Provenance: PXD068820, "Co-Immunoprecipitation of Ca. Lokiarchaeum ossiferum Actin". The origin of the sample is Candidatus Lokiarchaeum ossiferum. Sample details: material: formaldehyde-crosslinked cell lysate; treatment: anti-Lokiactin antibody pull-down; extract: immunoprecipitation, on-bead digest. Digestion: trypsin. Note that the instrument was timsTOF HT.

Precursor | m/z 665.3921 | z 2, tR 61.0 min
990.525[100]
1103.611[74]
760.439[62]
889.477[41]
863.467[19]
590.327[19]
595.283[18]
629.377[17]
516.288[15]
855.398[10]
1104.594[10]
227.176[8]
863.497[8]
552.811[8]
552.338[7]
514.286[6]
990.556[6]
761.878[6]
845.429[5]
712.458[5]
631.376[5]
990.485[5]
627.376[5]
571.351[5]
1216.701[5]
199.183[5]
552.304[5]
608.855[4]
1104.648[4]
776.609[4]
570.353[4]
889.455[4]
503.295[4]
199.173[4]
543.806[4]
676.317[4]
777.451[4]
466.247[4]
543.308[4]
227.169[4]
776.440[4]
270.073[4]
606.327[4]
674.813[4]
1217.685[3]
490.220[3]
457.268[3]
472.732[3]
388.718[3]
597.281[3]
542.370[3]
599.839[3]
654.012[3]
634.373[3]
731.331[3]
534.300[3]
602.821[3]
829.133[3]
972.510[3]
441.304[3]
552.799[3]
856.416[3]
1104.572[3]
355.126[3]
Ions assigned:
- y4, 503.295
- y5 +S, 590.327
- y7 +GI, 760.439
- y8 +E, 889.477
- y9 +T, 990.525
- y10 +I, 1103.611
- y10++, 552.304
- y11 +L, 1216.701
- y11++, 608.855
- b2 +LL, 227.176
- b4 +IT, 441.304
- b5 +E, 570.353
- b6 +G, 627.376
- y9-H2O, 972.510
- y10-H2O++, 543.308
- y10-NH3++, 543.806
- y11-H2O++, 599.839
- b5-H2O, 552.338
- a2, 199.183
- internal LITE, 457.268
Top candidate: LLITEGISGWLK
Match confidence: very strong
Other possibilities: nothing close
Molecular formula: C63H104N14O17
Theoretical neutral mass: 1328.7704 Da
Share of listed intensity explained: 60%
Bonds covered: 8 of 11
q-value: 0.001
Residues whose order the peaks leave open: G9-K12
Apparently also in the isolation window: THNLEPYFESFINNLR (3+, m/z 665.33): y4 516.288, b5 595.283, y5 629.377, y6 776.440, b7 855.398